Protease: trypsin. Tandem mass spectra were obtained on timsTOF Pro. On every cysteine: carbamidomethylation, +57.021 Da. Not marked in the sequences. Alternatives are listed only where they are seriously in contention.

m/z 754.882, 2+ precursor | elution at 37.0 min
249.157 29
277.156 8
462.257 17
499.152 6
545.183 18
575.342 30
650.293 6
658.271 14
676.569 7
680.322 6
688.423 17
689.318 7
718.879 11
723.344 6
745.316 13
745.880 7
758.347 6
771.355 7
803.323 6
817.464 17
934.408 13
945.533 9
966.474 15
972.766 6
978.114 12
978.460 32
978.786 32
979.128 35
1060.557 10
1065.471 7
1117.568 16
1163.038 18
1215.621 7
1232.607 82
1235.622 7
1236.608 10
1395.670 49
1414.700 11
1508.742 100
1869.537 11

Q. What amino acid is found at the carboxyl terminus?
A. Lysine (K).

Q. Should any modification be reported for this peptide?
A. Yes, modified as follows: deamidation on N3.

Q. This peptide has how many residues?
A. Peptide length = 13 residues.

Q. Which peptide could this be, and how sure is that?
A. LYN[Deamidated]GDQELIDISK (99%)

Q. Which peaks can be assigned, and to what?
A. 249.157 a2, 277.156 b2, 462.257 y4, 575.342 y5, 688.423 y6, 745.880 precursor-H2O²⁺, 803.323 b7-H2O, 817.464 y7, 934.408 b8, 945.533 y8, 1060.557 y9, 1117.568 y10, 1232.607 y11, 1395.670 y12